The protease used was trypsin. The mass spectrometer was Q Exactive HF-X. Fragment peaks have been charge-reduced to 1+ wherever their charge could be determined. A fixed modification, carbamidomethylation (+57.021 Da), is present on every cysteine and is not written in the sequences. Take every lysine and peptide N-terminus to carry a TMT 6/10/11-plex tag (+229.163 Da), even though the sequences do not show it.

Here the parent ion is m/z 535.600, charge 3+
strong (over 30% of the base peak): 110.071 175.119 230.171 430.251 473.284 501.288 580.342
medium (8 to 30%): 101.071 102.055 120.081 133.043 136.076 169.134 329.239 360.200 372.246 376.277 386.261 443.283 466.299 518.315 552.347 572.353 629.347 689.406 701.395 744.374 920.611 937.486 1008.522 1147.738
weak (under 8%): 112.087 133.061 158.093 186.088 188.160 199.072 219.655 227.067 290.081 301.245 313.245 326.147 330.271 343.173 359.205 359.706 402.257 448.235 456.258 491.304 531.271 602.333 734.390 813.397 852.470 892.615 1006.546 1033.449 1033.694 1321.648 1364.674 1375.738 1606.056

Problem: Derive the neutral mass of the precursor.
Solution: The expression (m/z − 1.00728) × 3 evaluates to 1603.778 Da.

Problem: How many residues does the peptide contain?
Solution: 12 residues.

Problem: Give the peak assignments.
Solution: 175.119 y1 +R, 360.200 y3 +GQ, 473.284 y4 +L, 572.353 y5 +V, 701.395 y6 +E, 430.251 b2 +EA, 501.288 b3 +A, 629.347 b4 +Q, 744.374 b5 +D, 1033.449 b7 +CE, 158.093 y1-17, 343.173 y3-17, 456.258 y4-17, 402.257 a2, 101.071 immonium Q, 102.055 immonium E, 112.087 immonium R-17, 133.043 immonium C(cam), 230.171 intact tag

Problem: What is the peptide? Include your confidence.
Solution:
- EAAQDCEVLGQR: 99%